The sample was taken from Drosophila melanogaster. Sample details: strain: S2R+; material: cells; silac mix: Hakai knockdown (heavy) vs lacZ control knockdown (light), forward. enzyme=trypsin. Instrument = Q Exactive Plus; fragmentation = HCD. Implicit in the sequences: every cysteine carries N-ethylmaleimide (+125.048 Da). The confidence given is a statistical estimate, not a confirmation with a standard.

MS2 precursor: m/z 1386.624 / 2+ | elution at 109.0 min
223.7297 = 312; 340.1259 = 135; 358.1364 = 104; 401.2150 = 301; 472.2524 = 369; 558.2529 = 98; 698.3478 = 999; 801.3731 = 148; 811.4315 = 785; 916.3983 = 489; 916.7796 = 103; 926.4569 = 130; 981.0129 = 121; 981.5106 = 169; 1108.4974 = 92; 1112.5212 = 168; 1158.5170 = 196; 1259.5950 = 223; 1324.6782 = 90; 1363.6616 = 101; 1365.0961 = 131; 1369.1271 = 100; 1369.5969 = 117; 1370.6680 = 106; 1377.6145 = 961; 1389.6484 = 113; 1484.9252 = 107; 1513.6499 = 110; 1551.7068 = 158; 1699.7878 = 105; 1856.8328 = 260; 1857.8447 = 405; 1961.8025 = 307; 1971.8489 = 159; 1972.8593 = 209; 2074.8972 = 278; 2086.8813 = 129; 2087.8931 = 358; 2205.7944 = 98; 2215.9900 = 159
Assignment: ENNVTKDDGTFYEFGEDIPEAPER
Confidence: 99%
Modifications: none
Elemental formula: C120H174N30O46
Theoretical neutral mass: 2771.2198 Da
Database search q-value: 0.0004
Organism: Drosophila melanogaster
Observed mass: 2771.233 Da
Annotation: 698.3478: y6, 1377.6145: prec-H2O^2, 811.4315: y7, 916.3983: b8, 1857.8447: y16 13C, 472.2524: y4, 1961.8025: b17, 401.2150: y3, 2074.8972: b18, 1856.8328: y16, 1259.5950: y11, 1972.8593: y17 13C, 1158.5170: y20^2, 1112.5212: y10, 1971.8489: y17, 1551.7068: y13, 801.3731: b7, 340.1259: b3-H2O, 926.4569: y8, 2086.8813: y18, 1513.6499: b13, 358.1364: b3, 558.2529: b5